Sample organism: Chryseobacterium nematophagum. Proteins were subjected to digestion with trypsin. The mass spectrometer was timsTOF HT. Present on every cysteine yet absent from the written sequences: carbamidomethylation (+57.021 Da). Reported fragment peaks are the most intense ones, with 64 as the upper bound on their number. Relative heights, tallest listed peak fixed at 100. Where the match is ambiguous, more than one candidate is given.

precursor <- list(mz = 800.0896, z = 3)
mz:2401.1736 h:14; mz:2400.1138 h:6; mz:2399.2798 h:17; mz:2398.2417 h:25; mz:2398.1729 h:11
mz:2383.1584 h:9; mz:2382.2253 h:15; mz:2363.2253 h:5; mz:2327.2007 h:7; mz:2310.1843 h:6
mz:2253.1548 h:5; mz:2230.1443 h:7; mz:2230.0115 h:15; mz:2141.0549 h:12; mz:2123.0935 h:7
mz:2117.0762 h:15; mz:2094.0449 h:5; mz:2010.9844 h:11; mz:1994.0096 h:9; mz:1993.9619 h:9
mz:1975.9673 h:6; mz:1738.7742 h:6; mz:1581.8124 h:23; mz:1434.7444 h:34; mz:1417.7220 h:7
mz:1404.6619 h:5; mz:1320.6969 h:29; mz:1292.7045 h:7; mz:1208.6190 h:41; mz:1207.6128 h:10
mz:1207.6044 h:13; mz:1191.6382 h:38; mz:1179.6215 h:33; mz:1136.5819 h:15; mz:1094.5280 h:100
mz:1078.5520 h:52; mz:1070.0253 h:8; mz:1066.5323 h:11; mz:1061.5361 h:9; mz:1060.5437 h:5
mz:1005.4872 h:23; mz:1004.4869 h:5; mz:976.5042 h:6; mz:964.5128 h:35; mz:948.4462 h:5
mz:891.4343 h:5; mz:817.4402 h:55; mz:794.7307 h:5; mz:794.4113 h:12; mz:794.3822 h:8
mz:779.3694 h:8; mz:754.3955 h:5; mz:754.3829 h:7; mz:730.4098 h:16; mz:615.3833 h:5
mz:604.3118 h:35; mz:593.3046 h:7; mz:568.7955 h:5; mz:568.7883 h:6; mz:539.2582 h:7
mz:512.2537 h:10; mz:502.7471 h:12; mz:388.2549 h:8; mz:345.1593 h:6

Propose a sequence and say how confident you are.
APIFTHSPNEIINFSDNIIQK
Conf.: 0.99
Could also be: none in contention

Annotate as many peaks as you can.
| m/z | ion |
|---|---|
| 388.2549 | y3 |
| 539.2582 | b10-NH3(2+) |
| 604.3118 | b11(2+) |
| 615.3833 | y5 |
| 730.4098 | y6 |
| 754.3829 | b7 |
| 794.4113 | parent-NH3(3+) |
| 817.4402 | y7 |
| 948.4462 | b9-NH3 |
| 964.5128 | y8 |
| 976.5042 | y17-H2O(2+) |
| 1060.5437 | y9-H2O |
| 1061.5361 | y9-NH3 |
| 1066.5323 | a10 |
| 1078.5520 | y9 |
| 1094.5280 | b10 |
| 1179.6215 | a11 |
| 1191.6382 | y10 |
| 1207.6128 | b11 |
| 1292.7045 | a12 |
| 1320.6969 | b12 |
| 1417.7220 | b13-NH3 |
| 1434.7444 | b13 |
| 1581.8124 | b14 |
| 1993.9619 | b18-NH3 |
| 2010.9844 | b18 |
| 2117.0762 | y18 |
| 2230.1443 | y19 |
| 2310.1843 | y20-NH3 |
| 2327.2007 | y20 |
| 2398.2417 | parent |